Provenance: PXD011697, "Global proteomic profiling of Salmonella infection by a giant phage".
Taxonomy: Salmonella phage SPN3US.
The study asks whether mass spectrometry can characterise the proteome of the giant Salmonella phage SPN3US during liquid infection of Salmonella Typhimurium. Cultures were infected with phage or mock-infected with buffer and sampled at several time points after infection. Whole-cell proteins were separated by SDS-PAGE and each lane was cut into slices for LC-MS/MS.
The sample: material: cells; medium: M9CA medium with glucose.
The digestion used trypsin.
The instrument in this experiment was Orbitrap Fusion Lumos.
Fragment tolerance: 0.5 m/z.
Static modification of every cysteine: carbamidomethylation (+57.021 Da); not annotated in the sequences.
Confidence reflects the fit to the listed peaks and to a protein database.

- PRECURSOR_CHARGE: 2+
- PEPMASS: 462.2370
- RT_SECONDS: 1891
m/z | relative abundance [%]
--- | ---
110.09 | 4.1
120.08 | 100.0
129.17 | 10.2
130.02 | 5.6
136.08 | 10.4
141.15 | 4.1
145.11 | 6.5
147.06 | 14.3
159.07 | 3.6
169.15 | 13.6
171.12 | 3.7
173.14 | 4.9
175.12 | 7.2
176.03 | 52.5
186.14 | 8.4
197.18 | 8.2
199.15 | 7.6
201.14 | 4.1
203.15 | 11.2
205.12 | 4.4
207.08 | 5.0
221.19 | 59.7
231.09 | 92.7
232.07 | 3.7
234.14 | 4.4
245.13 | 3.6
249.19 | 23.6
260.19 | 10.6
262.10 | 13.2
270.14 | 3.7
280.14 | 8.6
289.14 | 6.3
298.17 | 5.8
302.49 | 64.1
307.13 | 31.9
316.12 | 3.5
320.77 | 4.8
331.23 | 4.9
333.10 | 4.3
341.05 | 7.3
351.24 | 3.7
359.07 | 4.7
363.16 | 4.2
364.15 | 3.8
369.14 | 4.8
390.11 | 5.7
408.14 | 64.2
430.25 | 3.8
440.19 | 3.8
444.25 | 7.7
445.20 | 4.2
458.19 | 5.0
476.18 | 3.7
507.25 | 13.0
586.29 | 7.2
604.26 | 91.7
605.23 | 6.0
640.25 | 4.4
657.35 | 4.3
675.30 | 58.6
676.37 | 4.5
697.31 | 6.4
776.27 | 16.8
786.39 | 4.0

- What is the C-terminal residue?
  Lysine, symbol K.

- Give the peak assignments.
  147.06	y_1
307.13	y_2
408.14	y_3
507.25	y_4
604.26	y_5
302.49	y_5^2
675.30	y_6
776.27	y_7
249.19	b_2
289.14	y_2-18
390.11	y_3-18
586.29	y_5-18
657.35	y_6-18
231.09	b_2-18
221.19	a_2
605.23	y_5+i
676.37	y_6+i

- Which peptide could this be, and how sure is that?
  FTAPVTCK
Reliability: 0.99

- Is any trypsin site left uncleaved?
  No site was missed.